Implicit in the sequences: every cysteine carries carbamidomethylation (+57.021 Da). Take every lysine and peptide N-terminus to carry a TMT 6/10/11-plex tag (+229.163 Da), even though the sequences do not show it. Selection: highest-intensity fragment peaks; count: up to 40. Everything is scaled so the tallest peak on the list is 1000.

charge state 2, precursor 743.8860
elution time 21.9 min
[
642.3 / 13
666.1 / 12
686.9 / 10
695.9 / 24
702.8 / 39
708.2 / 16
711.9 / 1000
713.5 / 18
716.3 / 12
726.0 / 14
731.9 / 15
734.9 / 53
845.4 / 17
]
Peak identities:
- 734.9: prec-18^2+
Candidate peptides:
  M[Oxidation]GHAHSGMGK	0.60
  other	0.40

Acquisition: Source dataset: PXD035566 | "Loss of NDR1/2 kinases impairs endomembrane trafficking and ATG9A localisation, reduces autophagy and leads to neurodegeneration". Derived from Mus musculus. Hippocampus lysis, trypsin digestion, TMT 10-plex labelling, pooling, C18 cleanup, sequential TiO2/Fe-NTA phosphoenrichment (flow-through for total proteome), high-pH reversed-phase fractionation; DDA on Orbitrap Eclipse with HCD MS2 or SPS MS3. Experimental condition: strain: C57BL/6J background; material: hippocampus; time: postnatal day 20; extract: total proteome (phospho-enrichment flow-through), high-pH reversed-phase fraction; tmt mix: 5 control and 5 Ndr1/2 double knockout hippocampi; fraction: high-pH fraction 4. Protease for the digest: trypsin. Instrument used: Orbitrap Eclipse. Fragmentation used: CID. Low-resolution MS/MS; allow 0.5 m/z on fragment masses.